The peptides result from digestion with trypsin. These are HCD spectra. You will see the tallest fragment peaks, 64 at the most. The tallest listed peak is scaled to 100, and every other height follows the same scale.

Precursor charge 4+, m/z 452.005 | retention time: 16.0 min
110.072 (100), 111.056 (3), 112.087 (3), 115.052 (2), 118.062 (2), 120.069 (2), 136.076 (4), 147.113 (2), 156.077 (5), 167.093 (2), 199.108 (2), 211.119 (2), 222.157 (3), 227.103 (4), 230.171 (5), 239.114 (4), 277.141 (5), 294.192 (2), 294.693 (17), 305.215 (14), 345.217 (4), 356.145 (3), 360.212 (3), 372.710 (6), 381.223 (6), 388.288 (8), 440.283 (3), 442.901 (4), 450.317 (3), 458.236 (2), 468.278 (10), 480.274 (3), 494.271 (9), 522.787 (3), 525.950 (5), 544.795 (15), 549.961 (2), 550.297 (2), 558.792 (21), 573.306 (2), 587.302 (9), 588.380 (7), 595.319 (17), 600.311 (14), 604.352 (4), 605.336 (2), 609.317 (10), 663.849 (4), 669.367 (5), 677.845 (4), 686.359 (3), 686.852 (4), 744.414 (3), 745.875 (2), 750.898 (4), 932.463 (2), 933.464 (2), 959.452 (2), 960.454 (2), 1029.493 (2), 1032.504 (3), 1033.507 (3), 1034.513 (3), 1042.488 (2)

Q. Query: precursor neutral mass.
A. The expression (m/z − 1.00728) × 4 evaluates to 1803.991 Da.

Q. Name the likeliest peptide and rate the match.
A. {"[+304.2071]-YHRPEETHK[+304.2071]": "99%"}

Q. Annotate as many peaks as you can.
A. 110.07 imm(H) | 112.09 imm(R-NH3) | 136.08 imm(Y) | 199.11 internal PE-CO | 211.12 internal TH-CO | 227.10 internal PE | 239.11 internal TH | 294.69 y2²⁺ | 305.22 whole tag | 345.22 y3²⁺ | 356.15 internal PEE | 372.71 b3-NH3²⁺ | 381.22 b3²⁺ | 440.28 a1 | 468.28 b1 | 494.27 b5²⁺ | 522.79 y6²⁺ | 558.79 b6²⁺ | 588.38 y2 | 600.31 b7-H2O²⁺ | 605.34 b2 | 609.32 b7²⁺ | 669.37 y8²⁺ | 677.85 b8²⁺ | 744.41 b3-NH3

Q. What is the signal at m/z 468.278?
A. Identity of m/z 468.278: b1 - the first residue (Y), charge 1+.